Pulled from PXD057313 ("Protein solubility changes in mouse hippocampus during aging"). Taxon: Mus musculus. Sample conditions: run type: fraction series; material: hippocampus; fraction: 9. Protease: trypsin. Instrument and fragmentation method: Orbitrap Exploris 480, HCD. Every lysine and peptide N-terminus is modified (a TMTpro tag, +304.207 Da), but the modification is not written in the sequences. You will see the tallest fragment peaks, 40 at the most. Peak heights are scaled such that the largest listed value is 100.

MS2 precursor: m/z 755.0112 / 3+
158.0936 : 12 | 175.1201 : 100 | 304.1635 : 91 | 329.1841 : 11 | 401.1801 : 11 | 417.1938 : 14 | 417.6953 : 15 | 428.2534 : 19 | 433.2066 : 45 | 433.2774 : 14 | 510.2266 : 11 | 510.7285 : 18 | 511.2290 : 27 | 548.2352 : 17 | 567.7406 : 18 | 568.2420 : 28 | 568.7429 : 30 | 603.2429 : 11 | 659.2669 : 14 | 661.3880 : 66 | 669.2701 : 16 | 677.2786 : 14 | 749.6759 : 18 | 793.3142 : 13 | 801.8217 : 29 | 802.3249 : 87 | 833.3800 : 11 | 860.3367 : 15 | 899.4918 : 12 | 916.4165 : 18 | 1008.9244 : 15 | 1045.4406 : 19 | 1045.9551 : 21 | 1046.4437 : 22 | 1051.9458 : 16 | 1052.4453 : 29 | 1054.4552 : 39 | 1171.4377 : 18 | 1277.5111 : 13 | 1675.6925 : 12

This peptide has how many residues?
It has 16 residues.

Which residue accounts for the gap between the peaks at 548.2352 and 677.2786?
Gap: 129.0434 | Match: glutamate (E) | Residue mass: 129.0426

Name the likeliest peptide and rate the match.
QLDHESDDADREDEER
Conf.: 99%
Runners-up: n/a

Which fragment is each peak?
y1-NH3 at 158.09, y1 at 175.12, y2 at 304.16, DRE internal at 401.18, y6++ at 417.19, y6++ isotope at 417.70, y3 at 433.21, b1 at 433.28, y8++ at 510.23, y4 at 548.24, y9++ at 567.74, y5-H2O at 659.27, b3 at 661.39, y5 at 677.28, y13-NH3++ at 793.31, y13++ at 801.82, y6 at 833.38